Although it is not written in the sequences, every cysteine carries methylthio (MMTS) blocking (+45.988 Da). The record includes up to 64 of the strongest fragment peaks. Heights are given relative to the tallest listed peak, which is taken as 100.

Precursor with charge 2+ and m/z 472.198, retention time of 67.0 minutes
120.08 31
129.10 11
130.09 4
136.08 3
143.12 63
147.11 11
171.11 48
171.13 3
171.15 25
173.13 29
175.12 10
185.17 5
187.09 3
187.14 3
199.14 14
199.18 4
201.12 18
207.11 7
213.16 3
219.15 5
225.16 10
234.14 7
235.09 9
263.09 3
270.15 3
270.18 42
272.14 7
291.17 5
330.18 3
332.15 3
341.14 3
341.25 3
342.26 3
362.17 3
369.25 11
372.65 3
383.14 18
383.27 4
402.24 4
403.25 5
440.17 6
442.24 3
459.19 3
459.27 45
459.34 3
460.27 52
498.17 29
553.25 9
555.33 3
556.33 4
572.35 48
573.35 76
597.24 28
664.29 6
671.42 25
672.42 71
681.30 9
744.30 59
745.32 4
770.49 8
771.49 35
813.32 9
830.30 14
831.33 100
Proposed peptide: LCQLCSGK (prob. 90%)
PTMs: only the fixed ones
Calculated monoisotopic mass: 942.3795 Da
Share of listed intensity explained: 8%
Backbone bonds with an ion: 6 of 7
Residues whose order the peaks leave open: S6-G7
Identified fragments: y1 147.11 | y3 291.17 | y4 440.17 | y5 553.25 | y6 681.30 | y7 830.30 | b2 263.09 | y1-H2O 129.10 | y1-NH3 130.09 | y6-NH3 664.29 | y6-H2O++ 332.15 | a2 235.09
Likely co-fragmented peptide: GIVVLGINR, charge 2, m/z 470.80; its peaks: b2 171.11 | y1 175.12 | b3 270.18 | b4 369.25 | y3 402.24 | y4 459.27 | y5 572.35 | y6 671.42 | y7 770.49

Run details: Species of origin: Rattus norvegicus. Sample details: strain: BXH6 recombinant inbred; material: liver; genotype: wild type. Proteins were cut into peptides with trypsin. Spectra from Orbitrap Exploris 480, fragmentation method HCD.